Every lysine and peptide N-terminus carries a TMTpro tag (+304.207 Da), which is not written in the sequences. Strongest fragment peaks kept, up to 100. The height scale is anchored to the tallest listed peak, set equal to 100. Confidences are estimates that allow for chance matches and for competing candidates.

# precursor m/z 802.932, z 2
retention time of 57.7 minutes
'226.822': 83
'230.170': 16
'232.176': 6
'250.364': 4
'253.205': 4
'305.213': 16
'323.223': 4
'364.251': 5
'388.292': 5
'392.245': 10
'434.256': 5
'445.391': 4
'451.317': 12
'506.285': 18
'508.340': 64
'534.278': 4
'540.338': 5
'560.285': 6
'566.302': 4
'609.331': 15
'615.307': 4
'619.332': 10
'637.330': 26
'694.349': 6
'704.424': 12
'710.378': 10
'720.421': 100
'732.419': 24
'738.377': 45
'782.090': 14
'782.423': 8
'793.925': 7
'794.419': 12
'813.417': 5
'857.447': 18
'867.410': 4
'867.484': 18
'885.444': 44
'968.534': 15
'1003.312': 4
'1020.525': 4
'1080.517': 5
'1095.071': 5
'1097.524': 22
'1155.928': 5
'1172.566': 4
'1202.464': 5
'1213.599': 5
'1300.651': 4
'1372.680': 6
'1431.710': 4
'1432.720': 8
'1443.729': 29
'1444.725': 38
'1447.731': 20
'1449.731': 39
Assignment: SNMTFPDGK
Confidence in the match: high
Runners-up: n/a
Molecular formula: C58[13C]14H115N13[15N]4O21S; Calculated mass: 1603.8525 Da; Intensity explained: 52%; Cleavages seen: 7 of 8; From protein: CUB domain-containing protein (Bd1247, Q6MNK4); Residues: 190-198; Observed mass: 1603.849 Da; Stretches of unproven order: P6-D7
Peak annotations: 720.42: y4; 508.34: y2; 738.38: b4; 885.44: b5; 637.33: b3; 1097.52: b7; 857.45: a5; 506.29: b2; 867.48: y5; 305.21: intact tag; 609.33: a3; 968.53: y6; 794.42: p-NH3++; 451.32: y1; 392.25: b1; 710.38: a4; 793.93: p-H2O++; 364.25: a1

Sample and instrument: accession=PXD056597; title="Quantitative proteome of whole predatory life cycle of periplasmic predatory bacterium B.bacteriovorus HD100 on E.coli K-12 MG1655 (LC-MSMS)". Sample species: Bdellovibrio bacteriovorus HD100. Sample conditions: strain: HD100 and K-12 MG1655; material: cell pellet; genotype: wild type; medium: Ca/HEPES buffer. Peptides were generated by digestion with trypsin. Run on Orbitrap Fusion Lumos.